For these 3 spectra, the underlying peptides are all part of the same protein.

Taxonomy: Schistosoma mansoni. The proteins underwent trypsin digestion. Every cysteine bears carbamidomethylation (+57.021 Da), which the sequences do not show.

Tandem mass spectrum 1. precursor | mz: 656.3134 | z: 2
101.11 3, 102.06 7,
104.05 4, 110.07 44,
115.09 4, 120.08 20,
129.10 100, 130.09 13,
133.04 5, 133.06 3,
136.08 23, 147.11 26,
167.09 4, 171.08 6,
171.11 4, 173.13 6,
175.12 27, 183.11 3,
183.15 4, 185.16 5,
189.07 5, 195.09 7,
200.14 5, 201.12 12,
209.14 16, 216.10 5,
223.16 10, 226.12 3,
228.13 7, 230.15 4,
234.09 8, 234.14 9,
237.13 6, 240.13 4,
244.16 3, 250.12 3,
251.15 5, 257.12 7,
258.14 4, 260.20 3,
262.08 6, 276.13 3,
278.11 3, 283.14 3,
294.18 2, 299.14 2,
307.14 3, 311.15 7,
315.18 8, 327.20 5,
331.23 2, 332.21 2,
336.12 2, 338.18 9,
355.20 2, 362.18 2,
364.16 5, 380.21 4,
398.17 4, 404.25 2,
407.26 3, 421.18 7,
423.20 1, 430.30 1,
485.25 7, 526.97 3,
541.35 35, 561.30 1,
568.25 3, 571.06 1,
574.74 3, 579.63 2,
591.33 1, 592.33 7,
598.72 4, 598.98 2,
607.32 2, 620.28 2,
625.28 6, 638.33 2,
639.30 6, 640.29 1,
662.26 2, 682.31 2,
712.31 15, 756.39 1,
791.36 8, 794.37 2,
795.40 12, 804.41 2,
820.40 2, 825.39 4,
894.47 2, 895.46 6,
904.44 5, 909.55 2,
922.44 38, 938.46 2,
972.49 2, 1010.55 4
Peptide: CTKPISGFGGCK (0.99)
Fragment assignments: 147.11 y1; 307.14 y2; 364.16 y3; 421.18 y4; 568.25 y5; 625.28 y6; 712.31 y7; 825.39 y8; 922.44 y9; 262.08 b2; 129.10 y1-H2O; 130.09 y1-NH3; 904.44 y9-H2O; 574.74 b11-NH3(2+); 133.04 a1; 234.09 a2; 362.18 a3; 240.13 int(ISG-H2O); 258.14 int(ISG); 327.20 int(TKP); 355.20 int(PISG); 101.11 imm. K; 120.08 imm. F

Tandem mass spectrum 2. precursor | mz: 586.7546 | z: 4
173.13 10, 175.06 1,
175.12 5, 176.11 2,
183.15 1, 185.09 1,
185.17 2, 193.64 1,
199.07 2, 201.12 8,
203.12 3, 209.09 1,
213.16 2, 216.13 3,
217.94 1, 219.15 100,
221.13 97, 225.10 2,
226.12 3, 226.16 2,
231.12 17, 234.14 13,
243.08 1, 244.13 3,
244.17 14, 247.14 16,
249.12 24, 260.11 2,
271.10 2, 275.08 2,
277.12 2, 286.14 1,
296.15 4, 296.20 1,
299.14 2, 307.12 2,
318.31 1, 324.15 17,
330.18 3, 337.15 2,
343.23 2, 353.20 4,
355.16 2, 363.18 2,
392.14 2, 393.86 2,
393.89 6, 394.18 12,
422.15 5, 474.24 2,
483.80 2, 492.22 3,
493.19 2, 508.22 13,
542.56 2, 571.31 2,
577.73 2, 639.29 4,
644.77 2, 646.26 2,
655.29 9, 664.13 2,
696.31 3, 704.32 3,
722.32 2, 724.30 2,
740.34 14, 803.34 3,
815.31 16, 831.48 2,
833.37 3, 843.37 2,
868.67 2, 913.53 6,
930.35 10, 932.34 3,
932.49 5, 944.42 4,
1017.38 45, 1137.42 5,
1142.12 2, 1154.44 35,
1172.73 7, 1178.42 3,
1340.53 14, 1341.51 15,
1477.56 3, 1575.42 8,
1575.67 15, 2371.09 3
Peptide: FVTFEDKHWHSDCFNCSK (0.99)
Fragment assignments: 234.14 y2; 394.18 y3; 508.22 y4; 655.29 y5; 930.35 y7; 1017.38 y8; 1154.44 y9; 577.73 y9(2+); 1340.53 y10; 803.34 y12(2+); 247.14 b2; 216.13 y2-H2O; 330.18 b3-H2O; 219.15 a2; 173.13 int(VT-CO); 201.12 int(VT); 221.13 int(TF-CO); 225.10 int(HS); 244.13 int(DK); 249.12 int(TF); 275.08 int(NC); 277.12 int(FE); 296.15 int(HW-CO); 324.15 int(HW); 392.14 int(FED); 422.15 int(CFN)

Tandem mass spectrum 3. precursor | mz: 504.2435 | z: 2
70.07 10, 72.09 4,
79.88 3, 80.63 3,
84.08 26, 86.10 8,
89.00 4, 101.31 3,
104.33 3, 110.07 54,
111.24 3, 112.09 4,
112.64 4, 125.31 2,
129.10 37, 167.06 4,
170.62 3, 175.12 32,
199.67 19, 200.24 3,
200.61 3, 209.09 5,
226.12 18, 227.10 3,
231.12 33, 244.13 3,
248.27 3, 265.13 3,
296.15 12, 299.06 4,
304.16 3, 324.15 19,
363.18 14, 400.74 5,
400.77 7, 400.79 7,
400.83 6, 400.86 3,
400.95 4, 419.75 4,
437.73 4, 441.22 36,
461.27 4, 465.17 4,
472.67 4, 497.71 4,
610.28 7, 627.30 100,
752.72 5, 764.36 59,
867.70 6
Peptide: DKHWHER (0.99)
Fragment assignments: 175.12 y1; 304.16 y2; 441.22 y3; 627.30 y4; 764.36 y5; 244.13 b2; 610.28 y4-NH3; 437.73 y6-H2O(2+); 226.12 b2-H2O; 227.10 b2-NH3; 363.18 b3-H2O; 296.15 int(HW-CO); 324.15 int(HW); 84.08 imm. K-NH3; 110.07 imm. H; 112.09 imm. R-NH3

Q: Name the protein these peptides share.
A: Putative four and A half lim domains (A0A3Q0KNU4).

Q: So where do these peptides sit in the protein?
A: DKHWHER (66-72), CTKPISGFGGCK (232-243), FVTFEDKHWHSDCFNCSK (244-261).

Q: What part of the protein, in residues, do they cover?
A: They cover 37 of 285 residues (13%).